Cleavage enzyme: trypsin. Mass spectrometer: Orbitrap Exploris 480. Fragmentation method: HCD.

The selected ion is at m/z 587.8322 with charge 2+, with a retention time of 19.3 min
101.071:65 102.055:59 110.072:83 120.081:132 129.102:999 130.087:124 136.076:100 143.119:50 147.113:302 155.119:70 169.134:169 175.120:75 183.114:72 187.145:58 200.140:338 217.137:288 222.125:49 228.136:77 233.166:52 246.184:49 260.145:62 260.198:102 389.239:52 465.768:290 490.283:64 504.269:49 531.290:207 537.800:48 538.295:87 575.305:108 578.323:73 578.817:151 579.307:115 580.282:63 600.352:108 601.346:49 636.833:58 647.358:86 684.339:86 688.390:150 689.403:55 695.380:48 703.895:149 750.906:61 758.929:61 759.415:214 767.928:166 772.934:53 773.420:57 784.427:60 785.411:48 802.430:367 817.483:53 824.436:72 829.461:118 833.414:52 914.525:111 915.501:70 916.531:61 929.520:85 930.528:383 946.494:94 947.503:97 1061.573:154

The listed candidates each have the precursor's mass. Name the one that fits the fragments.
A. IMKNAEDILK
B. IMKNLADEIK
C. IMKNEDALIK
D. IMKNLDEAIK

Result: B, IMKNLADEIK.

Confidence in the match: confident
Fragment assignments: y(1)-H2O 129.102 | y(8) 930.528 | y(7) 802.430 | y(1) 147.113 | y(8)(2+) 465.768 | a(2) 217.137 | y(9)(2+) 531.290 | y(9) 1061.573 | y(6) 688.390 | y(1)-NH3 130.087 | b(5) 600.352 | y(5) 575.305 | y(2) 260.198 | y(7)-H2O 784.427 | immonium E 102.055 | y(3) 389.239 | y(4) 504.269 | y(7)-NH3 785.411